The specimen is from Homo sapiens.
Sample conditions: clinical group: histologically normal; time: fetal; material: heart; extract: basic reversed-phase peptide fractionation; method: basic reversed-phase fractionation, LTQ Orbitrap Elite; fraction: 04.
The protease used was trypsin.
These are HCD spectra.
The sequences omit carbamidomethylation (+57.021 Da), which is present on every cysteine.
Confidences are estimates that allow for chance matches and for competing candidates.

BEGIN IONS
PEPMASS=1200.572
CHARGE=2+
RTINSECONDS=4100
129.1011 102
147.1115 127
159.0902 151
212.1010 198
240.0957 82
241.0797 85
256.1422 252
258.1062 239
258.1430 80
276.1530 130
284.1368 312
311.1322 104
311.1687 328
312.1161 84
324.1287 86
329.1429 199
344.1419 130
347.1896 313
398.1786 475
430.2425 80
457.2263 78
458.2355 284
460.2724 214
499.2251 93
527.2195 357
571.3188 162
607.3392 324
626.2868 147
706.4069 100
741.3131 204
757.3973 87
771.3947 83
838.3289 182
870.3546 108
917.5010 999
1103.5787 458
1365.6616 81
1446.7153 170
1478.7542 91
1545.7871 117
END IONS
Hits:
1. QEAPWNEVDEVWPNVFIAEK - 90%
Formula: C111H158N26O34
Protein's organism: Homo sapiens
Observed mass: 2399.129 Da
Stretches of unproven order: Q1-E2, P4-E7, D9-V11, P13-N14
Assignments:
- y8, 917.5010
- int. PWN, 398.1786
- y9, 1103.5787
- int. PWNE, 527.2195
- int. PNV, 311.1687
- y5, 607.3392
- y3, 347.1896
- int. PW, 284.1368
- int. PNVF, 458.2355
- int. PW-CO, 256.1422
- b2, 258.1062
- y4, 460.2724
- int. PWNEVD, 741.3131
- b3, 329.1429
- int. PN, 212.1010
- b7-NH3, 838.3289
- y12, 1446.7153
- int. PNVFI, 571.3188
- imm. W, 159.0902
- int. PWNEV, 626.2868
- int. EVD, 344.1419
- y2, 276.1530
- y1, 147.1115
- y13, 1545.7871
- b3-H2O, 311.1322
- y1-H2O, 129.1011
- y6, 706.4069
- b2-NH3, 241.0797
- b3-NH3, 312.1161
- b2-H2O, 240.0957
- y2-H2O, 258.1430